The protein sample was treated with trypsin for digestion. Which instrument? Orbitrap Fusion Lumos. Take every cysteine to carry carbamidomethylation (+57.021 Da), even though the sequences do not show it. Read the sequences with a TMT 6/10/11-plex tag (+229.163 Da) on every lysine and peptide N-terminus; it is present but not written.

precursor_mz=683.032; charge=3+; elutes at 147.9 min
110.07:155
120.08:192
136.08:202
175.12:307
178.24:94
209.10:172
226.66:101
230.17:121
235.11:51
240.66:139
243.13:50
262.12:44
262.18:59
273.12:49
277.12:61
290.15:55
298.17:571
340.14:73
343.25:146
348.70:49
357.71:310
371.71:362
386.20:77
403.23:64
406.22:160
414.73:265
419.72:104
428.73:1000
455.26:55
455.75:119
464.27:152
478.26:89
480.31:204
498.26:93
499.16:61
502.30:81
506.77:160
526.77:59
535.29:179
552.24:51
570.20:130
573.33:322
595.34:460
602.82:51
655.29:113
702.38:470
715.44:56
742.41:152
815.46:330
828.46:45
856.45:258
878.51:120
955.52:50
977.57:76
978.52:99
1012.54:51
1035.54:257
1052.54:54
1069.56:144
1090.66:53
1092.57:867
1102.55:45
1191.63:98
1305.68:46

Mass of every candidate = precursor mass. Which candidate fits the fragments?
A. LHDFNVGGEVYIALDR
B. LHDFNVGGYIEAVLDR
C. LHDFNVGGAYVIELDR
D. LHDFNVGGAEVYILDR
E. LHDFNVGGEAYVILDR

LHDFNVGGYIEAVLDR, listed as B.

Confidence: confident
Identified fragments: imm(H) at 110.07 | imm(F) at 120.08 | imm(Y) at 136.08 | y1 at 175.12 | tag ion at 230.17 | b2^2 at 240.66 | int IE at 243.13 | int FN at 262.12 | y2-NH3 at 273.12 | y2 at 290.15 | b3^2 at 298.17 | b1 at 343.25 | b4^2 at 371.71 | y3-NH3 at 386.20 | y3 at 403.23 | b5-H2O^2 at 419.72 | b5^2 at 428.73 | b6^2 at 478.26 | b2 at 480.31 | b7-NH3^2 at 498.26 | y4 at 502.30 | b7^2 at 506.77 | b8-NH3^2 at 526.77 | b8^2 at 535.29 | y5 at 573.33 | b3 at 595.34 | y6 at 702.38 | b4 at 742.41 | y7 at 815.46 | a5 at 828.46 | b5 at 856.45 | b6 at 955.52 | y8 at 978.52 | b7 at 1012.54 | y9 at 1035.54 | b8-NH3 at 1052.54 | b8 at 1069.56 | y10 at 1092.57 | y11 at 1191.63 | y12 at 1305.68